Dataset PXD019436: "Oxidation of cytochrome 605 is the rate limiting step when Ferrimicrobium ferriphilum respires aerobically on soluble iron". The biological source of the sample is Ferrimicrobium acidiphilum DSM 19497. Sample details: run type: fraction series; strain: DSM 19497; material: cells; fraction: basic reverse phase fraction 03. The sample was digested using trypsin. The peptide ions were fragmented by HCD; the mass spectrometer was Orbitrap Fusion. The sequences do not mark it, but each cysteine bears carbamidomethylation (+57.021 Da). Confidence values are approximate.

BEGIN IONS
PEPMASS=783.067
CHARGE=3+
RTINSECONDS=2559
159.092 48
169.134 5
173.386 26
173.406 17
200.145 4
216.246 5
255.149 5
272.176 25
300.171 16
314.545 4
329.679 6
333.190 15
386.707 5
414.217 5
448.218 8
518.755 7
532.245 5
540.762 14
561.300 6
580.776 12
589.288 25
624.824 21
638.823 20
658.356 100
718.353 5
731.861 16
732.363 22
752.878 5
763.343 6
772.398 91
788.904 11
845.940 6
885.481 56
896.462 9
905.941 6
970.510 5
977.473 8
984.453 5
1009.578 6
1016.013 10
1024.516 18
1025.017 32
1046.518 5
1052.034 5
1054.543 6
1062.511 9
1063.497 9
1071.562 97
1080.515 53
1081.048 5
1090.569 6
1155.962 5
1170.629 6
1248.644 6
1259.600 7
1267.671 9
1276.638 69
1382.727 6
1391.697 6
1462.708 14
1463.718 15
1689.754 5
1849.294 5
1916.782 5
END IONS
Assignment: WLDEIAHTNPVWINPIDASR (confidence 0.99)
PTMs: none; Elemental formula: C107H159N29O31; Calculated mass: 2346.1757 Da; Bonds covered: 11 of 19; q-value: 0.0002; Protein match: Dimethyl sulfoxide reductase DmsA (dmsA, A0A0D8FXE4); Location: 766-785
Ions assigned:
| m/z | ion |
|---|---|
| 159.092 | imm(W) |
| 272.176 | a2 |
| 300.171 | b2 |
| 329.679 | y6^2+ |
| 333.190 | y3 |
| 414.217 | int WIN |
| 448.218 | y4 |
| 532.245 | b9-17^2+ |
| 540.762 | b9^2+ |
| 561.300 | y5 |
| 580.776 | b10-17^2+ |
| 589.288 | b10^2+ |
| 638.823 | b11^2+ |
| 658.356 | y6 |
| 731.861 | b12^2+ |
| 732.363 | b12^2+ isotope |
| 772.398 | y7 |
| 845.940 | y15^2+ |
| 885.481 | y8 |
| 1016.013 | y18-17^2+ |
| 1024.516 | y18^2+ |
| 1025.017 | y18^2+ isotope |
| 1054.543 | y9-17 |
| 1062.511 | b9-18 |
| 1063.497 | b9-17 |
| 1071.562 | y9 |
| 1080.515 | b9 |
| 1170.629 | y10 |
| 1248.644 | a11 |
| 1259.600 | b11-17 |
| 1276.638 | b11 |
| 1462.708 | b12 |
| 1463.718 | b12 isotope |